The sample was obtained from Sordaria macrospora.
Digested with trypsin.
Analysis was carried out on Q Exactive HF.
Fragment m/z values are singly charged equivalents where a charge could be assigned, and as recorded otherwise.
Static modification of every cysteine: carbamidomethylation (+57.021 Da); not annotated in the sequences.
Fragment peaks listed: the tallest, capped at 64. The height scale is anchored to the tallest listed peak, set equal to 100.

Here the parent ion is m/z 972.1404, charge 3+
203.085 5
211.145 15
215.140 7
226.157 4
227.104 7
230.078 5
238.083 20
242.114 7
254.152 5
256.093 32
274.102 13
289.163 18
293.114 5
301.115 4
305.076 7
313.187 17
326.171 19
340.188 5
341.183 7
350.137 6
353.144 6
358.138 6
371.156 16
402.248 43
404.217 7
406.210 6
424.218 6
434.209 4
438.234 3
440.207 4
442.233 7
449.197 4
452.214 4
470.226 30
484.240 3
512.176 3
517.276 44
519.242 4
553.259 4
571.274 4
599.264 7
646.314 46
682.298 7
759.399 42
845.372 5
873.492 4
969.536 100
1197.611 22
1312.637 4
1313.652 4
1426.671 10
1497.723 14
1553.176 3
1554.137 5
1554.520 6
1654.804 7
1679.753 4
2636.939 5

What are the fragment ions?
[(289.163, "y2+"), (402.248, "y3+"), (517.276, "y4+"), (646.314, "y5+"), (759.399, "y6+"), (969.536, "y8+"), (1197.611, "y11+"), (1312.637, "y12+"), (1426.671, "y13+"), (1497.723, "y14+"), (274.102, "b3+"), (371.156, "b4+"), (470.226, "b5+"), (599.264, "b6+"), (256.093, "b3-H2O+"), (353.144, "b4-H2O+"), (452.214, "b5-H2O+"), (682.298, "b7-H2O+"), (845.372, "b8-H2O+"), (442.233, "a5+"), (571.274, "a6+"), (211.145, "internal PL"), (230.078, "internal ND"), (242.114, "internal SGP"), (254.152, "internal GPV"), (293.114, "internal YE"), (301.115, "internal AND"), (326.171, "internal PVE"), (341.183, "internal SGPV"), (350.137, "internal YEG"), (358.138, "internal ANDG")]

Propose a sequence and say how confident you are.
- (+42.01)-SSGPVETYEGVIGVANDGGNPLLEDLNR: 0.99

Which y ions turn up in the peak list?
y2, y3, y4, y5, y6, y8, y11, y12, y13 and y14.

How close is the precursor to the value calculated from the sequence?
The m/z should be 972.1403 in theory, so the error is +0.1 ppm.